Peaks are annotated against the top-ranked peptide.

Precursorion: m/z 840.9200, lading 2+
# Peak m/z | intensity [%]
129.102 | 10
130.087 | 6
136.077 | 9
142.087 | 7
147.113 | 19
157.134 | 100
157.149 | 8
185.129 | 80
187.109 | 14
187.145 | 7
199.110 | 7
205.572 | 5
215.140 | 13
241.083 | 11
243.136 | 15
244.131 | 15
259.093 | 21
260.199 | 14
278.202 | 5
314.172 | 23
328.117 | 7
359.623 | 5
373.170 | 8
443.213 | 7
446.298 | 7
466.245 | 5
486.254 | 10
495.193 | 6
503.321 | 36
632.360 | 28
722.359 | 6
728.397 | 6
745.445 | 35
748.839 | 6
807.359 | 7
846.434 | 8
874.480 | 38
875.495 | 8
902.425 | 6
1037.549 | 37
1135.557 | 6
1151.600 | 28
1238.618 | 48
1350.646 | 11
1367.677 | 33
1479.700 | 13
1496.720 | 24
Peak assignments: 147.11 -> y1; 260.20 -> y2; 446.30 -> y3; 503.32 -> y4; 632.36 -> y5; 745.45 -> y6; 874.48 -> y7; 1037.55 -> y8; 1151.60 -> y9; 1238.62 -> y10; 1367.68 -> y11; 1496.72 -> y12; 185.13 -> b2; 314.17 -> b3; 443.21 -> b4; 807.36 -> b7; 129.10 -> y1-18; 130.09 -> y1-17; 1350.65 -> y11-17; 1479.70 -> y12-17; 157.13 -> a2; 215.14 -> int LE-28; 241.08 -> int EE-18; 243.14 -> int LE; 244.13 -> int GK[Carboxymethyl]; 259.09 -> int EE; 373.17 -> int EGK[Carboxymethyl]; 486.25 -> int LEGK[Carboxymethyl]; 136.08 -> Y immonium
Ranked matches:
1) ALEESNYELEGK[Carboxymethyl]IK [75%]
2) another sequence or form [25%]

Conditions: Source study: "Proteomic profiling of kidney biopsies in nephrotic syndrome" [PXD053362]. Source species: Homo sapiens. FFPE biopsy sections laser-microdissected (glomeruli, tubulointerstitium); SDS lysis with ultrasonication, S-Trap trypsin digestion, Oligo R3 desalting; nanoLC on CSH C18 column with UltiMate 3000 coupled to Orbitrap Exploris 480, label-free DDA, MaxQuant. Sample details: material: laser-microdissected kidney biopsy tissue (FFPE); clinical group: idiopathic nephrotic syndrome. Protein cleavage by trypsin. Spectra were acquired by HCD fragmentation; the instrument was Orbitrap Exploris 480.